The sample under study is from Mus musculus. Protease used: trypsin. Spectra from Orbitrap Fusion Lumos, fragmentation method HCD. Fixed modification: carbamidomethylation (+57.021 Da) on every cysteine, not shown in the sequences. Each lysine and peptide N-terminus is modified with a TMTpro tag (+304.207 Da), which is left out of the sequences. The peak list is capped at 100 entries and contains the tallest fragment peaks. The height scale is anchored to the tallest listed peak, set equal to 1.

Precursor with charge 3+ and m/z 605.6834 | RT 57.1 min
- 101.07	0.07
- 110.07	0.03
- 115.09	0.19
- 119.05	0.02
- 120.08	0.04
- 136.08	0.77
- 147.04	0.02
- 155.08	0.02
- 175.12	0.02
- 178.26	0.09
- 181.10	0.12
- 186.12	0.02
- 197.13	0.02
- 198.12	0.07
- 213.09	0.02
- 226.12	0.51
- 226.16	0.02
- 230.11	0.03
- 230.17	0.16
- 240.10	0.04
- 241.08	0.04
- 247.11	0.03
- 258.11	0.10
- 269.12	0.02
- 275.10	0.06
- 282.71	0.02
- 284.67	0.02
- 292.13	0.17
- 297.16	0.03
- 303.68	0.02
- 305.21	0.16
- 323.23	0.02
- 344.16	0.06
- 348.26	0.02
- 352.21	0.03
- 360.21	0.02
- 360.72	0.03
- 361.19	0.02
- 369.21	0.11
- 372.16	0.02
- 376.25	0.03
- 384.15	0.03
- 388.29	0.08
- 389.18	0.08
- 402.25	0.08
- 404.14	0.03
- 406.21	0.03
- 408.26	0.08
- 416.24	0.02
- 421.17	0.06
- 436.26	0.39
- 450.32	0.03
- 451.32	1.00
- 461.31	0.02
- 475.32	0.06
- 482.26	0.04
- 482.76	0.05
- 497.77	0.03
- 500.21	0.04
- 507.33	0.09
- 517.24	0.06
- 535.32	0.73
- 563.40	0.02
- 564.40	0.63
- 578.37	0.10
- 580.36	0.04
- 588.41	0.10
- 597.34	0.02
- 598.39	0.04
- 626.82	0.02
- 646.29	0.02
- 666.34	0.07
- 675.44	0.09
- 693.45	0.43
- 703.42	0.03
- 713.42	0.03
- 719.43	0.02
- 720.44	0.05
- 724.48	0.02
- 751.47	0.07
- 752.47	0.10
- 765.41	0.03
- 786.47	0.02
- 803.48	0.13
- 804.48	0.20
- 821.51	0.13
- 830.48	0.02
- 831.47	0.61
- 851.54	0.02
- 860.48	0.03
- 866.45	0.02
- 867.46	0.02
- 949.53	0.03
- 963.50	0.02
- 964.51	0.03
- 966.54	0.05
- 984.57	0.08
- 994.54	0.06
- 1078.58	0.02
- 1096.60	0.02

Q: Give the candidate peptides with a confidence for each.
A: MVAPQYQELK
Probability: 99%

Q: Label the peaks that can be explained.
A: 101.07 imm Q; 136.08 imm Y; 198.12 int PQ-CO; 226.12 int PQ; 226.16 y1(2+); 230.11 int QE-CO; 240.10 int QE-H2O; 258.11 int QE; 282.71 y2(2+); 292.13 int QY; 297.16 int APQ; 305.21 tag ion; 389.18 int PQY; 402.25 y4-H2O(2+); 408.26 a1; 421.17 int YQE; 436.26 b1; 451.32 y1; 507.33 a2; 517.24 int PQYQ; 535.32 b2; 564.40 y2; 578.37 a3; 646.29 int PQYQE; 675.44 y3-H2O; 693.45 y3; 703.42 b4; 803.48 a5; 804.48 y4-NH3; 821.51 y4; 831.47 b5; 966.54 a6; 984.57 y5; 994.54 b6
Further peaks fit a co-eluting peptide: AVLYVPGNDEK, 3+, precursor 605.02. Ions: 475.32 b2; 580.36 y2; 588.41 b3; 751.47 b4; 866.45 y5; 963.50 y6